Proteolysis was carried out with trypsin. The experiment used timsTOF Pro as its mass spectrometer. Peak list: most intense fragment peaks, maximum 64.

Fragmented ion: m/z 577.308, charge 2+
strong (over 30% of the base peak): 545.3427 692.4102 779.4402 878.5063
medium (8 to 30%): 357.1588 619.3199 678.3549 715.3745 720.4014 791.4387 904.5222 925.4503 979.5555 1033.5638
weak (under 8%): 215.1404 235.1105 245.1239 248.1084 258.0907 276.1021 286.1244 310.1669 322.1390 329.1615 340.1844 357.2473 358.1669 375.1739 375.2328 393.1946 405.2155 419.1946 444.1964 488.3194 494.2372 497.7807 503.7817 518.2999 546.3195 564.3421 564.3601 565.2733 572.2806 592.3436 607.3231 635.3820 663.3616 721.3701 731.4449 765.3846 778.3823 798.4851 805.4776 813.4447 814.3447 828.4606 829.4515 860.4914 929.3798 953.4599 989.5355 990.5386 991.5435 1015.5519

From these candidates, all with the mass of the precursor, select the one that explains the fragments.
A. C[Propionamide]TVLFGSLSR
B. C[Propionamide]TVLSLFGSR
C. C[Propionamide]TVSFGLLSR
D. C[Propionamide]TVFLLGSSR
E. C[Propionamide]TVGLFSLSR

C[Propionamide]TVSFGLLSR, listed as C. b and y ions matched to peaks: 6 for A, 5 for B, 9 for C, 5 for D and 6 for E.

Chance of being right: 99%
Peak identities: 245.1239 is y2-NH3 | 248.1084 is a2 | 258.0907 is b2-H2O | 276.1021 is b2 | 357.1588 is b3-H2O | 375.1739 is b3 | 375.2328 is y3 | 405.2155 is internal SFGL | 444.1964 is b4-H2O | 488.3194 is y4 | 545.3427 is y5 | 692.4102 is y6 | 779.4402 is y7 | 860.4914 is y8-H2O | 878.5063 is y8 | 979.5555 is y9